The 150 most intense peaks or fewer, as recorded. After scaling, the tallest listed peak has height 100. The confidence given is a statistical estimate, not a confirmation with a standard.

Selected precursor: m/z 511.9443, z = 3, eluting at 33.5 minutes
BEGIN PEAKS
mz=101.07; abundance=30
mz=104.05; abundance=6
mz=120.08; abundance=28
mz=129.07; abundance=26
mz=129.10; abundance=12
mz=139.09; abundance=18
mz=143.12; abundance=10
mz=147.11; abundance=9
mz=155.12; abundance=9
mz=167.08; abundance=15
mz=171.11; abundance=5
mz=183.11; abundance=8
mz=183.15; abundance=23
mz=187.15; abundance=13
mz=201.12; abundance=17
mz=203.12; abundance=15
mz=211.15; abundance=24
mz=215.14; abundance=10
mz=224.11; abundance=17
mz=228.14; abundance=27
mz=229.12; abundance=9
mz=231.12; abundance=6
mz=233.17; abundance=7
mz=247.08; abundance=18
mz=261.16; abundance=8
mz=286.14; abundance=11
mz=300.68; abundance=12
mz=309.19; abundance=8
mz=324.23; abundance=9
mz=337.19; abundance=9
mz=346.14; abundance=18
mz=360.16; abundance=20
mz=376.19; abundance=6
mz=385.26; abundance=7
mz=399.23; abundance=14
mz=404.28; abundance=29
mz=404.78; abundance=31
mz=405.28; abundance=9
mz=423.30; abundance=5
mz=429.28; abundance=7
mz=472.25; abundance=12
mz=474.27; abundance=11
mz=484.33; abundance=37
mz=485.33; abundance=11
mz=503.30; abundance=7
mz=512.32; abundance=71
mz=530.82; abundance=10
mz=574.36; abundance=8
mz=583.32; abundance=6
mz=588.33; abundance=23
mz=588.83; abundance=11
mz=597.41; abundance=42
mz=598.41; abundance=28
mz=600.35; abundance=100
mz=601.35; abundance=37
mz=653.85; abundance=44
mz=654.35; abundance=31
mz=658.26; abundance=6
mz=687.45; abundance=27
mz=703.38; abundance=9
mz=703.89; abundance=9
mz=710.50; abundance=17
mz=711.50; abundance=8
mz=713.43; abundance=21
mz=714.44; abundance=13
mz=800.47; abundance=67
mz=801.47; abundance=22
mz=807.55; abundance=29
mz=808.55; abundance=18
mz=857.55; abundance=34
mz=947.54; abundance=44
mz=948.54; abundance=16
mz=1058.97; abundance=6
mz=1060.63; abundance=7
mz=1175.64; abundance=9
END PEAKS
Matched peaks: 147.11 [y1 +K] | 503.30 [y4 +ARE] | 600.35 [y5 +P] | 300.68 [y5^2] | 713.43 [y6 +L] | 800.47 [y7 +S] | 947.54 [y8 +F] | 474.27 [y8^2] | 1060.63 [y9 +L] | 530.82 [y9^2] | 1175.64 [y10 +D] | 588.33 [y10^2] | 653.85 [y11^2 +M] | 703.38 [y12^2 +V] | 129.07 [b2 +GA] | 228.14 [b3 +V] | 129.10 [y1-H2O] | 583.32 [y5-NH3] | 101.07 [a2] | 143.12 [int. AV-CO] | 171.11 [int. AV] | 183.11 [int. SL-H2O] | 183.15 [int. LP-CO] | 201.12 [int. SL] | 203.12 [int. VM-CO] | 211.15 [int. LP] | 229.12 [int. DL] | 231.12 [int. VM] | 233.17 [int. LF-CO] | 247.08 [int. MD] | 261.16 [int. LF] | 346.14 [int. VMD] | 360.16 [int. MDL] | 376.19 [int. DLF] | 104.05 [immonium M] | 120.08 [immonium F] | 588.83 [y10^2 13C] | 601.35 [y5 13C] | 654.35 [y11^2 13C] | 714.44 [y6 13C] | 801.47 [y7 13C] | 948.54 [y8 13C]
Interpretation: GAVMDLFSLPAREK
Assignment confidence: secure
Chemical formula: C68H112N18O20S | Monoisotopic mass: 1532.8021 Da | Intensity explained: 59% | Bond coverage: 10 of 13 | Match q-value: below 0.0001 | From protein: histidine kinase (C3Y92_04730, A0A4P6HJF2) | Position in protein: 1726-1739 | Measured neutral mass: 1532.811 Da | Order not shown by the fragments: G1-A2, A11-E13

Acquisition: Sample conditions: material: cells; genotype: wild type; treatment: electron donor: methanol; dose: 20 mM; medium: sulfate basal medium with cobalt and vitamin B12; time: mid-exponential phase. Proteolysis was carried out with trypsin. The instrument in this experiment was Orbitrap Exploris 480; ions were fragmented by HCD.